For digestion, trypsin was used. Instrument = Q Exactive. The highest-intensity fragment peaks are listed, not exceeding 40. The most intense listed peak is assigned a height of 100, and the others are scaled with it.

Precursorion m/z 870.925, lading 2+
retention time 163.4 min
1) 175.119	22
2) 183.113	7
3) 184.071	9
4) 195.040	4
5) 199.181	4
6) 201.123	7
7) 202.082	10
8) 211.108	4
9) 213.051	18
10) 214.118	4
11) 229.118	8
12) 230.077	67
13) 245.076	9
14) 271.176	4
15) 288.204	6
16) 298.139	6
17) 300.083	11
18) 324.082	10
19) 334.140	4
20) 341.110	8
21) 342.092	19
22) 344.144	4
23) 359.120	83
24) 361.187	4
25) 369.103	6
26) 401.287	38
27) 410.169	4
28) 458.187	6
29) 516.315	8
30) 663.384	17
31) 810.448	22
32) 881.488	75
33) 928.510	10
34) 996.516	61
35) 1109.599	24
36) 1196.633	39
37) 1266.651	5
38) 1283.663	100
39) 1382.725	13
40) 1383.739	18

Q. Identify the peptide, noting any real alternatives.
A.
1. NDEVSSLDAFFDLIR, probability 99%

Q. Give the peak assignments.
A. 175.119 [y1], 183.113 [int SL-H2O], 201.123 [int SL], 202.082 [a2], 211.108 [int EV-H2O], 213.051 [b2-NH3], 229.118 [int EV], 230.077 [b2], 245.076 [int DE], 271.176 [y2-NH3], 288.204 [y2], 334.140 [int DAF], 341.110 [b3-H2O], 342.092 [b3-NH3], 344.144 [int DEV], 359.120 [b3], 401.287 [y3], 410.169 [int FFD], 458.187 [b4], 516.315 [y4], 663.384 [y5], 810.448 [y6], 881.488 [y7], 996.516 [y8], 1109.599 [y9], 1196.633 [y10], 1283.663 [y11], 1382.725 [y12], 1383.739 [y12 M+1]

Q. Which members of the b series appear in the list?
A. b2, b3 and b4.

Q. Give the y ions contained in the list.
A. y1, y2, y3, y4, y5, y6, y7, y8, y9, y10, y11 and y12.